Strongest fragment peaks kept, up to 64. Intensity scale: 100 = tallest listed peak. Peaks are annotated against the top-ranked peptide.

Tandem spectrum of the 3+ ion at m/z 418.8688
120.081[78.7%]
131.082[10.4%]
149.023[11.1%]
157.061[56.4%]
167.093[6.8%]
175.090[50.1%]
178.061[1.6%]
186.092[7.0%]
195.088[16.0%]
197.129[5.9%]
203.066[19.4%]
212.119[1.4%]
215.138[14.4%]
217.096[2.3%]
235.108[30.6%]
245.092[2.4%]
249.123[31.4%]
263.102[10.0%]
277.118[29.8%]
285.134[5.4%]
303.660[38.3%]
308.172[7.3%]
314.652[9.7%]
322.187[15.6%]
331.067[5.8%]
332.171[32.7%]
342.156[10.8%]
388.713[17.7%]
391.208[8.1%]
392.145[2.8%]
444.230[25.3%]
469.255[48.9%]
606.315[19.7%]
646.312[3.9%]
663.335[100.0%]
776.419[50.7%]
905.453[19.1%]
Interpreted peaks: 120.081 is imm(F), 167.093 is internal GH-CO, 195.088 is internal GH, 203.066 is b2+, 235.108 is internal DF-CO, 249.123 is internal FE-CO, 263.102 is internal DF, 277.118 is internal FE, 285.134 is internal HF, 303.660 is y4++, 308.172 is internal IGH, 322.187 is y2+, 332.171 is y5++, 342.156 is internal GHF, 388.713 is y6++, 392.145 is internal DFE, 444.230 is y7-H2O++, 469.255 is y3+, 606.315 is y4+, 646.312 is y5-NH3+, 663.335 is y5+, 776.419 is y6+, 905.453 is y7+
Ranking:
  SDFEIGHFFR (0.99)
Mods: none
Molecular formula: C59H79N15O16
Monoisotopic mass: 1253.5829 Da
Share of listed intensity explained: 77%
Bonds covered: 7 of 9
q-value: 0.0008
Species: Homo sapiens
Precursor neutral mass: 1253.585 Da
Stretches of unproven order: S1-D2, F9-R10

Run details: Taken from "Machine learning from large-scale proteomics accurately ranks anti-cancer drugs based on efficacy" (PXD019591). Biological source: Homo sapiens. Conditions of this sample: material: cancer cell line. The sample was digested using trypsin. Measurements were performed with Q Exactive Plus as the instrument.